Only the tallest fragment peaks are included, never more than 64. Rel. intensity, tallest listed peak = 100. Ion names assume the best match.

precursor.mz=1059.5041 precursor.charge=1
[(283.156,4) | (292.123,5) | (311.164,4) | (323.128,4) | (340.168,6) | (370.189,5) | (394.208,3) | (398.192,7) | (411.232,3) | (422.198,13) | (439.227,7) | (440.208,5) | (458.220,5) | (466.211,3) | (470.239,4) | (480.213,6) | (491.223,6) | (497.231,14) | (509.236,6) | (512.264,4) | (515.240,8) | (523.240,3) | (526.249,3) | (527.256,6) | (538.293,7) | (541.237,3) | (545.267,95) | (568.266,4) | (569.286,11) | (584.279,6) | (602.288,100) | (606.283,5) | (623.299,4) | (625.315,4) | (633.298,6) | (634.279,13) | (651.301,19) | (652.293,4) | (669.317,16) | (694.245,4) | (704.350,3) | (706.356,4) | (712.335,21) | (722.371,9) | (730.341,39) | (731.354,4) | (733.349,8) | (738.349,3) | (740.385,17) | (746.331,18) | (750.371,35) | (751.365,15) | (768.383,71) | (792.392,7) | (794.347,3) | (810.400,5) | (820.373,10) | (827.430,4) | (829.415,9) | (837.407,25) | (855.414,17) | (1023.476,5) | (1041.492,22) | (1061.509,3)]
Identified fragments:
- 292.123: y2 +SW
- 545.267: y5 +PGV
- 602.288: y6 +G
- 730.341: y7 +Q
- 829.415: y8 +V
- 458.220: b4
- 515.240: b5 +G
- 669.317: b7 +PG
- 768.383: b8 +V
- 855.414: b9 +S
- 527.256: y5-18
- 584.279: y6-18
- 712.335: y7-18
- 497.231: b5-18
- 651.301: b7-18
- 652.293: b7-17
- 750.371: b8-18
- 751.365: b8-17
- 837.407: b9-18
- 740.385: a8
- 827.430: a9
- 1041.492: p-18
- 311.164: int GPGV
- 731.354: y7 13C
Putative peptide: ETVQGPGVSW (prob. 99%)
Modifications: none; Precursor error: -6.1 ppm; Matched intensity: 71%; Cleavages seen: 7 of 9; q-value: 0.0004; Source protein: Intermediate filament family orphan 2 (IFFO2, Q5TF58); Residues: 176-185; Measured neutral mass: 1058.497 Da; Residues whose order the peaks leave open: E1-T2, P6-G7

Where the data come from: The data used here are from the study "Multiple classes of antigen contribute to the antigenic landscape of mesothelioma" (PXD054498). Species sampled: Homo sapiens. Recorded for this sample: material: pleural effusion cells; clinical group: epithelioid malignant pleural mesothelioma; extract: HLA class I peptides (W6/32 immunoprecipitation). Undigested sample; no protease applied. Spectra from Bruker Daltonics timsTOF series.